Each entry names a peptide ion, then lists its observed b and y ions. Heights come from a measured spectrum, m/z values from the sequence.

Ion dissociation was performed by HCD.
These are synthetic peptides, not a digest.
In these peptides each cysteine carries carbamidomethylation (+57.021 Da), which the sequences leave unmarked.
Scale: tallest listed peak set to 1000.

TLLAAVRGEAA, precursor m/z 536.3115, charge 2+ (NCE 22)
161.092; 129 = y2
215.139; 783 = b2
290.135; 4 = y3
328.223; 330 = b3
347.156; 48 = y4
372.704; 5 = y8++
399.260; 157 = b4
429.246; 382 = y9++
456.269; 98 = b9++
470.297; 101 = b5
485.788; 27 = y10++
491.788; 233 = b10++
503.257; 114 = y5
569.366; 36 = b6
602.326; 223 = y6
673.363; 414 = y7
725.467; 99 = b7
744.400; 761 = y8
782.488; 7 = b8
857.484; 1000 = y9
911.531; 175 = b9
970.568; 10 = y10
982.568; 23 = b10

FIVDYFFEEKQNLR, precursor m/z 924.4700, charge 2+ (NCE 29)
175.119; 137 = y1
261.160; 913 = b2
288.203; 45 = y2
360.228; 122 = b3
402.246; 125 = y3
475.255; 314 = b4
530.305; 282 = y4
532.280; 44 = y8++
605.814; 173 = y9++
638.318; 150 = b5
658.399; 337 = y5
687.346; 493 = y10++
744.859; 532 = y11++
785.387; 128 = b6
787.442; 301 = y6
794.394; 954 = y12++
850.936; 172 = y13++
916.485; 573 = y7
1063.553; 1000 = y8
1210.621; 936 = y9
1373.685; 345 = y10
1488.712; 510 = y11
1587.780; 347 = y12

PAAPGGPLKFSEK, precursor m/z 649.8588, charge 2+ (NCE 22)
147.113; 81 = y1
169.097; 261 = b2
240.134; 1000 = b3
276.155; 27 = y2
337.187; 27 = b4
363.187; 39 = y3
451.230; 49 = b6
510.256; 60 = y4
530.295; 844 = y10++
565.814; 950 = y11++
576.806; 54 = b12++
601.332; 152 = y12++
638.351; 37 = y5
661.367; 37 = b8
789.462; 49 = b9
848.488; 45 = y7
905.509; 33 = y8
936.530; 29 = b10
962.531; 42 = y9
1023.562; 32 = b11
1059.583; 933 = y10
1130.620; 71 = y11
1152.605; 59 = b12
1201.658; 27 = y12

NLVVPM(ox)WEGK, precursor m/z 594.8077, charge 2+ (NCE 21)
147.113; 8 = y1
204.134; 26 = y2
228.134; 667 = b2
327.203; 917 = b3
333.177; 10 = y3
382.176; 67 = y6++
426.271; 366 = b4
431.710; 20 = y7++
481.244; 33 = y8++
519.256; 14 = y4
523.324; 2 = b5
537.786; 32 = y9++
666.292; 11 = y5
763.344; 1000 = y6
856.439; 3 = b7
862.413; 880 = y7
961.481; 780 = y8
985.481; 11 = b8
1042.503; 5 = b9
1074.565; 3 = y9